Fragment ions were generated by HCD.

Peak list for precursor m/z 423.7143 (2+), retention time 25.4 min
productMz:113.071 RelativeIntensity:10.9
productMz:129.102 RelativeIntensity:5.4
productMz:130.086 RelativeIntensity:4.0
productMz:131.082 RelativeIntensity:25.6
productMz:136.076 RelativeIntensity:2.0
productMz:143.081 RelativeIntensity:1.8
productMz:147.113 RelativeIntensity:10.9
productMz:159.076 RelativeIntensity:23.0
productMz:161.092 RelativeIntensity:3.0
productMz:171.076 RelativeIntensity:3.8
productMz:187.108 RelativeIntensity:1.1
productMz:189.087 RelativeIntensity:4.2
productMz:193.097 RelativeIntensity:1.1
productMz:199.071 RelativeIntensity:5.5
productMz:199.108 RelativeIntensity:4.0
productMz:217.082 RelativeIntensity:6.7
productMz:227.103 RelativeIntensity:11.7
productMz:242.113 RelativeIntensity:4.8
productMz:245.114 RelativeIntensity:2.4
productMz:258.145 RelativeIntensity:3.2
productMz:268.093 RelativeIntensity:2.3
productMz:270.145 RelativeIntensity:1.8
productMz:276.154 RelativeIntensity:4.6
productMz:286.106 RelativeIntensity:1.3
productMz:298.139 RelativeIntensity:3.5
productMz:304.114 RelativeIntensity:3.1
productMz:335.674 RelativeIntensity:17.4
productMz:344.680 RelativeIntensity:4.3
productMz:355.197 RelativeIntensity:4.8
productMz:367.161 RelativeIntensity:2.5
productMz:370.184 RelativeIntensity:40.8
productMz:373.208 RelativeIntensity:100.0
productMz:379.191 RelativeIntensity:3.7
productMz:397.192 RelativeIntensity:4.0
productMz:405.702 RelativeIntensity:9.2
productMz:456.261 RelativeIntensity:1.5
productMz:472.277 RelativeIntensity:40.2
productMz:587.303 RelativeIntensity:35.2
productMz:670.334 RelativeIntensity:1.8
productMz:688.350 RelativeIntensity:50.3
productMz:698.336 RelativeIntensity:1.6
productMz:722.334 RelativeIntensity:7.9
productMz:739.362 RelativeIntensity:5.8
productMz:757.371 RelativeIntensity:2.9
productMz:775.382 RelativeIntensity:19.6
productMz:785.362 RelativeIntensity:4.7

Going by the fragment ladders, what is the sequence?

The precursor at m/z 423.7143 with charge 2+ has a neutral mass of 845.414 Da.

y series, reading in from the C-terminus, initial value water plus a proton (19.018):
y1 147.113: +128.095 = K
y2 276.154: +129.041 = E
y3 373.208: +97.054 = P
y4 472.277: +99.069 = V
y5 587.303: +115.026 = D
y6 688.350: +101.047 = T
y7 775.382: +87.032 = S
Interval from the last y ion to the full peptide (MH+): 71.04 = A

Matched peptide: ASTDVPEK. Calculated mass: 845.413 Da.

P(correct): 99%
Fragment assignments:
ion	m/z
y1	147.113
y2	276.154
y3	373.208
y4	472.277
y5	587.303
y6	688.350
y6^2	344.680
y7	775.382
b2	159.076
y1-H2O	129.102
y1-NH3	130.086
y2-H2O	258.145
y3-H2O	355.197
y6-H2O	670.334
y6-H2O^2	335.674
y7-H2O	757.371
y7-H2O^2	379.191
b3-H2O	242.113
a2	131.082
internal-ST-CO	161.092
internal-ST-H2O	171.076
internal-ST	189.087
internal-TD-H2O	199.071
internal-PE-CO	199.108
internal-TD	217.082
internal-PE	227.103
internal-STD	304.114